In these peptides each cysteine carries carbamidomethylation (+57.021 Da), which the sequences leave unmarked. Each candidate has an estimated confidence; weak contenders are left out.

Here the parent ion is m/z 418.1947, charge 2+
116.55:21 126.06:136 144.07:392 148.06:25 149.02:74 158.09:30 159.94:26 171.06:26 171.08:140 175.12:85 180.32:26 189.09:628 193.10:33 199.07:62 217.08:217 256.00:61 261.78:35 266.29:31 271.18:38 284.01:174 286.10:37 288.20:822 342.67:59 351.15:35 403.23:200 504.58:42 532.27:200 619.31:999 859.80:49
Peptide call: DTSEDLR
P(correct): 99%
Molecular formula: C32H54N10O16; Precursor mass error: +3.5 ppm; Intensity explained: 71%; Bonds covered: 5 of 6; From protein: Tektin-4 (TEKT4, Q8WW24); Organism: Homo sapiens; Measured neutral mass: 834.375 Da; Stretches of unproven order: D1-T2
Fragment ions:
116.55 21 ?
126.06 136 ?
144.07 392 ?
148.06 25 ?
149.02 74 ?
158.09 30 y1-NH3
159.94 26 ?
171.06 26 ?
171.08 140 ?
175.12 85 y1
180.32 26 ?
189.09 628 a2
193.10 33 ?
199.07 62 b2-H2O
217.08 217 b2
256.00 61 ?
261.78 35 ?
266.29 31 ?
271.18 38 y2-NH3
284.01 174 ?
286.10 37 b3-H2O
288.20 822 y2
342.67 59 ?
351.15 35 ?
403.23 200 y3
504.58 42 ?
532.27 200 y4
619.31 999 y5
859.80 49 ?

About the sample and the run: The specimen is from Homo sapiens. The peptides result from digestion with trypsin. Fragmentation by HCD.